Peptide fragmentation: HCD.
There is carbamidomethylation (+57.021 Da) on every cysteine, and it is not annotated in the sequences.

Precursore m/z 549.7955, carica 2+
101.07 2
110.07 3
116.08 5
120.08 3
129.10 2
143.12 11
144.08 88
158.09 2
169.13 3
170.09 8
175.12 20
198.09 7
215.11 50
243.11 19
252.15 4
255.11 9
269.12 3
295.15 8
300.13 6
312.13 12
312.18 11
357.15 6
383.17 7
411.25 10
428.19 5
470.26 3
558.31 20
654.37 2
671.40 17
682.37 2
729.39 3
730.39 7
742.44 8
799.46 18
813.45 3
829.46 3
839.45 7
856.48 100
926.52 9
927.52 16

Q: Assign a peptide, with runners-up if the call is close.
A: {"NGAGGALFVHR": "high, 99%"}

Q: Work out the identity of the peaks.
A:
- 110.07: imm H
- 120.08: imm F
- 144.08: a2
- 158.09: y1-NH3
- 175.12: y1
- 215.11: a3
- 243.11: b3
- 295.15: y2-NH3
- 300.13: b4
- 312.18: y2
- 357.15: b5
- 411.25: y3
- 428.19: b6
- 558.31: y4
- 654.37: y5-NH3
- 671.40: y5
- 742.44: y6
- 799.46: y7
- 839.45: y8-NH3
- 856.48: y8
- 927.52: y9

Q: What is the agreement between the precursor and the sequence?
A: Theoretical m/z = 549.7938, thus error = +3.1 ppm.

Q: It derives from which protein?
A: NADH dehydrogenase [ubiquinone] flavoprotein 2, mitochondrial (NDUFV2, P19404), residues 32 to 42.

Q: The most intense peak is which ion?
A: The ion at m/z 856.48 is y8, corresponding to the last 8 residues (GGALFVHR), charge 1+.

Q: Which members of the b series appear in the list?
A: b3, b4, b5 and b6.